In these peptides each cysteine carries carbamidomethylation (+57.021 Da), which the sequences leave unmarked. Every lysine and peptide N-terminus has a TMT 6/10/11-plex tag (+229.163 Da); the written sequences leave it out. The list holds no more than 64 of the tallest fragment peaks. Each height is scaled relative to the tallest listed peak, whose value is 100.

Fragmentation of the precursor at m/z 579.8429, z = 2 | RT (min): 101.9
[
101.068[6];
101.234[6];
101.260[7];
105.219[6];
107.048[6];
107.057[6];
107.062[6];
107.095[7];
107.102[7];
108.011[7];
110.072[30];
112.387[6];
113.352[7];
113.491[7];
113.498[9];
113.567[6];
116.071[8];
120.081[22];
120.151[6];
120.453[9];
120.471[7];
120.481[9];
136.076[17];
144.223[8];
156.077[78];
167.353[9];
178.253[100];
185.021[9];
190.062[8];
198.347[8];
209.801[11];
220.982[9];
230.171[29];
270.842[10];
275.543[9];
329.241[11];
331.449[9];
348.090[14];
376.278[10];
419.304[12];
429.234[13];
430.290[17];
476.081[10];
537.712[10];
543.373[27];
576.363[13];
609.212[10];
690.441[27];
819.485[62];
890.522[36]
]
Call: VTIFEALH (99%)
Monoisotopic mass: 1157.6647 Da | Error: +5.6 ppm | Explained intensity: 44% | Cleavages seen: 7 of 7 | Source protein: Glutamate synthase (NADPH), homotetrameric (Dhaf_3501, B8FQ58) | Position in protein: 165-172 | Protein's organism: Desulfitobacterium hafniense | Peptide ends: one end was not made by the enzyme
What each peak is: 156.077 [y1], 819.485 [b5], 890.522 [b6], 110.072 [H immonium], 230.171 [tag ion], 543.373 [b3], 690.441 [b4], 120.081 [F immonium], 430.290 [b2], 329.241 [b1]

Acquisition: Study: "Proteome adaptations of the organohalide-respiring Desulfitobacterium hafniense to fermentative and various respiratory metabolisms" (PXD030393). Sample origin: Desulfitobacterium hafniense DCB-2. Sample details: strain: DCB-2; material: cells; extract: OFF-Gel peptide fraction; fraction: 04. Protease: trypsin. Fragmentation by HCD; spectra measured on Orbitrap Fusion Lumos.